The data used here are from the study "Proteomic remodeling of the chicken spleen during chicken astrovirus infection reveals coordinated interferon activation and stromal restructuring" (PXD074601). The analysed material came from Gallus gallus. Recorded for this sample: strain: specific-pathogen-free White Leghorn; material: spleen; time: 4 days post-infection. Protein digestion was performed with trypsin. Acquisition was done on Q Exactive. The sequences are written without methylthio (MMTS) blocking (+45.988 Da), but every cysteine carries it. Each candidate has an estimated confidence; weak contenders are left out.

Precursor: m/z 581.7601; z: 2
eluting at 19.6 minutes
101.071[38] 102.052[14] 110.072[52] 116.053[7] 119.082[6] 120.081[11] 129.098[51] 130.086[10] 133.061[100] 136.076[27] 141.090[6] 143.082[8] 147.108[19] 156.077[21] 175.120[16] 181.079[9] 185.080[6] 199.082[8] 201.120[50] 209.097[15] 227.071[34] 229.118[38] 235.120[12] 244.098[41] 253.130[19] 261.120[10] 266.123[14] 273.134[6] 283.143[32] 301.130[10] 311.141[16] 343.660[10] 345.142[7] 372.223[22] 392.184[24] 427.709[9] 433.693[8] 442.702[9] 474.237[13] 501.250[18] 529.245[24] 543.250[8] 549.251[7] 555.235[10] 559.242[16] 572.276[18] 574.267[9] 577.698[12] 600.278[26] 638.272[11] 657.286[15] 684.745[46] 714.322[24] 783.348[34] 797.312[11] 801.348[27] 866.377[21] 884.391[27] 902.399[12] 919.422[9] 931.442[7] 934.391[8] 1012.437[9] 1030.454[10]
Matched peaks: Q immonium (101.07), H immonium (110.07), y1 (133.06), Y immonium (136.08), a2 (201.12), b2 (229.12), y2 (261.12), internal HAG (266.12), internal YH-28 (273.13), internal YH (301.13), y3-17 (345.14), b3 (392.18), b9-18^2 (442.70), b4 (529.25), b5 (600.28), b6 (657.29), b7 (714.32), b8-18 (783.35), b8 (801.35), b9-18 (884.39), b9 (902.40), y9 (934.39), b10-18 (1012.44), b10 (1030.45)
Match: VEYHAGGSTQN
Probability correct: 0.99
Modified residues: none
Molecular formula: C48H71N15O19
Calculated monoisotopic mass: 1161.5051 Da
Intensity explained: 49%
Bonds covered: 9 of 10
Species: Gallus gallus
Residues whose order the peaks leave open: V1-E2